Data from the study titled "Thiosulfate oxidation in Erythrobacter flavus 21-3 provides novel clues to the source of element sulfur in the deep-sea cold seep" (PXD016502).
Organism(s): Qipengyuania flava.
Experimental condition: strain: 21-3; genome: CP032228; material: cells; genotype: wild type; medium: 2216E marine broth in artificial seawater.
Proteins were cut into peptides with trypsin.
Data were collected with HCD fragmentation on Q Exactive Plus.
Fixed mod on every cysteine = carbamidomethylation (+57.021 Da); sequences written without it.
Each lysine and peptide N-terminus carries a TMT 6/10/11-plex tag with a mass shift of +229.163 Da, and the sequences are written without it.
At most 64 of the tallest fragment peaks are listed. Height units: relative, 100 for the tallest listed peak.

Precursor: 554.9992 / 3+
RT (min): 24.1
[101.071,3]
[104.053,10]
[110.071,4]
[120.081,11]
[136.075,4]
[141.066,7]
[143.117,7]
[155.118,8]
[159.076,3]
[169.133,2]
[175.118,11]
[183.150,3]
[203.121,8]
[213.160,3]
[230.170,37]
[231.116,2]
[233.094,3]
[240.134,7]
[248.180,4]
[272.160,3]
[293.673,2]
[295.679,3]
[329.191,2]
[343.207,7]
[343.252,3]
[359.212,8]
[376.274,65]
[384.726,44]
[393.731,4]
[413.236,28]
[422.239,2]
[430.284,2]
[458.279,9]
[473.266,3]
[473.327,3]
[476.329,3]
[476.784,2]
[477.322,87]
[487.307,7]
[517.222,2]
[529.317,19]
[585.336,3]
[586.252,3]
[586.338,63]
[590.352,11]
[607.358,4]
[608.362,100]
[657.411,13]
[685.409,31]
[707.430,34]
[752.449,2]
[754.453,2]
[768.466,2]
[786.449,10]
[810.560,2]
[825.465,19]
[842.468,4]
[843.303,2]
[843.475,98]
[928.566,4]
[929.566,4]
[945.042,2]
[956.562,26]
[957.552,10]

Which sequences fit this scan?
{"EVAGVTGLVMTK": 0.99}

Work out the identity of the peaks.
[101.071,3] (?)
[104.053,10] (immonium M)
[110.071,4] (?)
[120.081,11] (?)
[136.075,4] (?)
[141.066,7] (int(TG-H2O))
[143.117,7] (?)
[155.118,8] (?)
[159.076,3] (int(TG))
[169.133,2] (?)
[175.118,11] (?)
[183.150,3] (?)
[203.121,8] (int(VM-CO))
[213.160,3] (int(LV))
[230.170,37] (intact tag)
[231.116,2] (int(VM))
[233.094,3] (int(MT))
[240.134,7] (?)
[248.180,4] (?)
[272.160,3] (int(TGL))
[293.673,2] (?)
[295.679,3] (y_3-H2O++)
[329.191,2] (?)
[343.207,7] (?)
[343.252,3] (?)
[359.212,8] (b_1+)
[376.274,65] (y_1+)
[384.726,44] (?)
[393.731,4] (?)
[413.236,28] (?)
[422.239,2] (?)
[430.284,2] (a_2+)
[458.279,9] (b_2+)
[473.266,3] (?)
[473.327,3] (?)
[476.329,3] (?)
[476.784,2] (?)
[477.322,87] (y_2+)
[487.307,7] (?)
[517.222,2] (?)
[529.317,19] (b_3+)
[585.336,3] (?)
[586.252,3] (?)
[586.338,63] (b_4+)
[590.352,11] (y_3-H2O+)
[607.358,4] (?)
[608.362,100] (y_3+)
[657.411,13] (a_5+)
[685.409,31] (b_5+)
[707.430,34] (y_4+)
[752.449,2] (?)
[754.453,2] (?)
[768.466,2] (?)
[786.449,10] (b_6+)
[810.560,2] (?)
[825.465,19] (b_7-H2O+)
[842.468,4] (?)
[843.303,2] (?)
[843.475,98] (b_7+)
[928.566,4] (a_8+)
[929.566,4] (a_8+ 13C)
[945.042,2] (?)
[956.562,26] (b_8+)
[957.552,10] (?)

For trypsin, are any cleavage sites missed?
No missed sites.